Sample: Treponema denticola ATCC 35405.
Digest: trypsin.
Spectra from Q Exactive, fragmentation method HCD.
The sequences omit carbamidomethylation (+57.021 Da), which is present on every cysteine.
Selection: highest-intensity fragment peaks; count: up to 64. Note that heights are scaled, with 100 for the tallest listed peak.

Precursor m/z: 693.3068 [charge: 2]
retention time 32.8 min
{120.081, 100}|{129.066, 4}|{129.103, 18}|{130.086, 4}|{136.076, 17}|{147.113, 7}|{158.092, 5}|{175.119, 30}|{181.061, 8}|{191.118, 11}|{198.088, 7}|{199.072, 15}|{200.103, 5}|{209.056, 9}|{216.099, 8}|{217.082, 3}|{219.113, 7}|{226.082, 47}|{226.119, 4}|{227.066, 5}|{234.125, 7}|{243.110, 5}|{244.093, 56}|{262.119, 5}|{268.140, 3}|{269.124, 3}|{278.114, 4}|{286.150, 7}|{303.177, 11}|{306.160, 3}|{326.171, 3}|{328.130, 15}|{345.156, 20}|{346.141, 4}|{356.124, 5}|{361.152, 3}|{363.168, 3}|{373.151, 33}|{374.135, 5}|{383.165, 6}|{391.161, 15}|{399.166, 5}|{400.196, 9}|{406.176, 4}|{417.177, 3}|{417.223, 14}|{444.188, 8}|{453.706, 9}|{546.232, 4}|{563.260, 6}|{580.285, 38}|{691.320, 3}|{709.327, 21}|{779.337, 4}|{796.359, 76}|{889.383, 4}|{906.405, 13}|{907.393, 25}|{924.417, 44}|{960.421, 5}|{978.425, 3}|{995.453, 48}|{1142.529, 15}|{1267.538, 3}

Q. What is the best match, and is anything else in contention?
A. ENFAQSEYNQR 0.99

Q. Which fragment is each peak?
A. {"175.119": "y1 +R", "303.177": "y2 +Q", "417.223": "y3 +N", "580.285": "y4 +Y", "709.327": "y5 +E", "796.359": "y6 +S", "924.417": "y7 +Q", "995.453": "y8 +A", "1142.529": "y9 +F", "244.093": "b2 +EN", "391.161": "b3 +F", "158.092": "y1-17", "286.150": "y2-17", "400.196": "y3-17", "563.260": "y4-17", "691.320": "y5-18", "779.337": "y6-17", "906.405": "y7-18", "907.393": "y7-17", "453.706": "y7-18^2+", "978.425": "y8-17", "226.082": "b2-18", "227.066": "b2-17", "373.151": "b3-18", "374.135": "b3-17", "444.188": "b4-18", "216.099": "a2", "363.168": "a3", "191.118": "internal FA-28", "199.072": "internal SE-18", "200.103": "internal AQ", "217.082": "internal SE", "219.113": "internal FA", "234.125": "internal NF-28", "243.110": "internal NQ", "262.119": "internal NF", "278.114": "internal YN", "120.081": "immonium F", "136.076": "immonium Y"}

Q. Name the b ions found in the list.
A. b2 and b3.

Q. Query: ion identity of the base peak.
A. m/z 120.081 = immonium F; the immonium ion of phenylalanine.

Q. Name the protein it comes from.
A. GGDEF domain protein (TDE_1456, Q73MQ2), residues 57 to 67.

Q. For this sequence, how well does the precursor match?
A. Calc. m/z 693.3077, error -1.2 ppm.